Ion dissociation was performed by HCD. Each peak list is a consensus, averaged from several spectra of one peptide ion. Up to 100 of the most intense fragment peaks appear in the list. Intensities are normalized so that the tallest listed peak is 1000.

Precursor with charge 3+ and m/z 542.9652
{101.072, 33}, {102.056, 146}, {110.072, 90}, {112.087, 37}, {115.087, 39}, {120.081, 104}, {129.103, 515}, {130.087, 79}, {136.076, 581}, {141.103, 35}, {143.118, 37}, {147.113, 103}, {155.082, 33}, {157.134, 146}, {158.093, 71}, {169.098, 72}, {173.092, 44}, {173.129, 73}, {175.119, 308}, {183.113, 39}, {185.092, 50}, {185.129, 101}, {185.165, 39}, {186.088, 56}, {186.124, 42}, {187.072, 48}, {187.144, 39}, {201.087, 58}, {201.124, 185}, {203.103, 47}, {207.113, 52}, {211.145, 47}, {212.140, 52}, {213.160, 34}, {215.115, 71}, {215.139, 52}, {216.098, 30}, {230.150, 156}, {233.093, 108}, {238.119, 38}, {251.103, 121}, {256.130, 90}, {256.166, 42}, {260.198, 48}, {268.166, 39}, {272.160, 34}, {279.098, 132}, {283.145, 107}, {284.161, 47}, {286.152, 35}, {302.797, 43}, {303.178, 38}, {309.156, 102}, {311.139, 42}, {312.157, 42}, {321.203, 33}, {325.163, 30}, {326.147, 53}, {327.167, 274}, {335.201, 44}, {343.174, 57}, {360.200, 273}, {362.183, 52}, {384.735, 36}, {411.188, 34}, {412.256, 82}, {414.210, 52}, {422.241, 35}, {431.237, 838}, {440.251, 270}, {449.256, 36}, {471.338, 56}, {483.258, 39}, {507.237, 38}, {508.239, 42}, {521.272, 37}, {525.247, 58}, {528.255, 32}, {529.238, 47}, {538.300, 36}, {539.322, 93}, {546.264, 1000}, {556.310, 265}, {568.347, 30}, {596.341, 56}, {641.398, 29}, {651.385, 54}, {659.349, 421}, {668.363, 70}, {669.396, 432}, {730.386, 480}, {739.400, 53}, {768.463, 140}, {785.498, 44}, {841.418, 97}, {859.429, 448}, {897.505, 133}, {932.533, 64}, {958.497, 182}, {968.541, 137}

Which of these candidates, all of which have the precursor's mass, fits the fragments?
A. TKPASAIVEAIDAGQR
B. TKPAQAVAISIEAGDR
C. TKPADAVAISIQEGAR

Answer: A

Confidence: very high
Explained peaks:
m/z 101.072: imm. Q
m/z 102.056: imm. E
m/z 112.087: imm. R-NH3
m/z 141.103: int. PA-CO
m/z 157.134: int. AI-CO
m/z 158.093: y1-NH3
m/z 169.098: int. PA
m/z 173.092: int. EA-CO
m/z 175.119: y1
m/z 185.129: int. AI
m/z 185.165: int. IV-CO
m/z 186.088: int. GQ
m/z 187.072: int. DA
m/z 201.087: int. EA
m/z 212.140: b2-H2O
m/z 213.160: int. IV
m/z 230.150: b2
m/z 238.119: int. PAS-H2O
m/z 256.130: int. PAS
m/z 272.160: int. SAI
m/z 286.152: y2-NH3
m/z 303.178: y2
m/z 327.167: int. PASA
m/z 335.201: b7++
m/z 343.174: y3-NH3
m/z 360.200: y3
m/z 384.735: b8++
m/z 414.210: y4-NH3
m/z 431.237: y4
m/z 440.251: b9-H2O++
m/z 449.256: b9++
m/z 528.255: y5-H2O
m/z 529.238: y5-NH3
m/z 538.300: b6-H2O
m/z 539.322: int. PASAIV
m/z 546.264: y5
m/z 556.310: b6
m/z 641.398: a7
m/z 651.385: b7-H2O
m/z 659.349: y6
m/z 669.396: b7
m/z 730.386: y7
m/z 768.463: b8
m/z 841.418: y8-H2O
m/z 859.429: y8
m/z 897.505: b9
m/z 958.497: y9
m/z 968.541: b10